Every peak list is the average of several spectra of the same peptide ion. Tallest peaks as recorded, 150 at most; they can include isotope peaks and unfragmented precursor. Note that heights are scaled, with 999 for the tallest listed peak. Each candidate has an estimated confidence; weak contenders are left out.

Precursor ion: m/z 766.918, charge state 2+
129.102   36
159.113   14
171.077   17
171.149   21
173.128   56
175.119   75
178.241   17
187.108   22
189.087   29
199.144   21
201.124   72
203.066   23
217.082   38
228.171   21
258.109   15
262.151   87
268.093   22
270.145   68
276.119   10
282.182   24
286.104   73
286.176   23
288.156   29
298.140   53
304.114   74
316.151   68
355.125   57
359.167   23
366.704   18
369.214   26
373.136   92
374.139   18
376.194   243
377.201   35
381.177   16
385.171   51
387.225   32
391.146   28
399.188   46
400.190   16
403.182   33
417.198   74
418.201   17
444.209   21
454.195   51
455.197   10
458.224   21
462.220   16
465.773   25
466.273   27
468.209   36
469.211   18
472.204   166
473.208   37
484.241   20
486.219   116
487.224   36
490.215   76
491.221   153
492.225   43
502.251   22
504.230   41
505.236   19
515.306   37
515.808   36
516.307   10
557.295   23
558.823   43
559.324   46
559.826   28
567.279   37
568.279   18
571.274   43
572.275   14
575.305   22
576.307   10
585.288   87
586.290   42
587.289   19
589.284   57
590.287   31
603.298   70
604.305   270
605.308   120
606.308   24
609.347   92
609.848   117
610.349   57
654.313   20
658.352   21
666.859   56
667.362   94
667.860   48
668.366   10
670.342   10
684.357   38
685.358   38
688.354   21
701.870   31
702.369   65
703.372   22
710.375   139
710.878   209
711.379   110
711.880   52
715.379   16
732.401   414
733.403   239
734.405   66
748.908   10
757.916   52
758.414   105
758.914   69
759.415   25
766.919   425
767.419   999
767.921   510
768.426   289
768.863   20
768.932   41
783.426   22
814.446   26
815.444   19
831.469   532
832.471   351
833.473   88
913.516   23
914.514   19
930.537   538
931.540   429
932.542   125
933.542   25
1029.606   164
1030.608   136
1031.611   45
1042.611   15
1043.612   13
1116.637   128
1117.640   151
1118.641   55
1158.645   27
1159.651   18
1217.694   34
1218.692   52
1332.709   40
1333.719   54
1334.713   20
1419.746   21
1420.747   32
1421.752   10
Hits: {"ISDTSVVVKLDNSR": 0.99}
Matched intensity: 69%
Backbone bonds with an ion: 13 of 13
Explained peaks: 175.119 y1, 262.151 y2, 376.194 y3, 491.221 y4, 604.305 y5, 732.401 y6, 831.469 y7, 930.537 y8, 465.773 y8(2+), 1029.606 y9, 515.306 y9(2+), 1116.637 y10, 558.823 y10(2+), 1217.694 y11, 609.347 y11(2+), 1332.709 y12, 666.859 y12(2+), 1419.746 y13, 710.375 y13(2+), 201.124 b2, 316.151 b3, 417.198 b4, 504.230 b5, 603.298 b6, 702.369 b7, 1042.611 b10, 359.167 y3-17, 473.208 y4-18, 715.379 y6-17, 814.446 y7-17, 913.516 y8-17, 658.352 y12-17(2+), 298.140 b3-18, 399.188 b4-18, 486.219 b5-18, 585.288 b6-18, 684.357 b7-18, 783.426 b8-18, 173.128 a2, 288.156 a3, 575.305 a6, 757.916 precursor-18(2+), 766.919 precursor(2+), 159.113 internal SV-28, 171.077 internal TS-18, 171.149 internal VV-28, 187.108 internal SV, 189.087 internal TS, 199.144 internal VV, 203.066 internal SD, 217.082 internal DT, 228.171 internal VK, 286.104 internal SDT-18, 286.176 internal SVV, 304.114 internal SDT, 387.225 internal TSVV, 391.146 internal SDTS, 403.182 internal DTSV, 377.201 y3 M+1, 400.190 b4-18 M+1, 418.201 b4 M+1, 466.273 y8(2+) M+1, 487.224 b5-18 M+1, 492.225 y4 M+1, 505.236 b5 M+1, 515.808 y9(2+) M+1, 516.307 y9(2+) M+2, 559.324 y10(2+) M+1, 559.826 y10(2+) M+2, 576.307 a6 M+1, 586.290 b6-18 M+1, 587.289 b6-18 M+2, 605.308 y5 M+1, 606.308 y5 M+2, 609.848 y11(2+) M+1, 610.349 y11(2+) M+2, 703.372 b7 M+1, 710.878 y13(2+) M+1, 711.379 y13(2+) M+2, 711.880 y13(2+) M+3, 733.403 y6 M+1, 734.405 y6 M+2, 815.444 y7-17 M+1, 832.471 y7 M+1, 833.473 y7 M+2, 914.514 y8-17 M+1, 931.540 y8 M+1, 932.542 y8 M+2, 933.542 y8 M+3, 1030.608 y9 M+1, 1031.611 y9 M+2, 1043.612 b10 M+1, 1117.640 y10 M+1, 1118.641 y10 M+2, 1333.719 y12 M+1, 1334.713 y12 M+2, 1420.747 y13 M+1, 1421.752 y13 M+2

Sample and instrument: Organism(s): Homo sapiens. MS2 fragmentation method: HCD.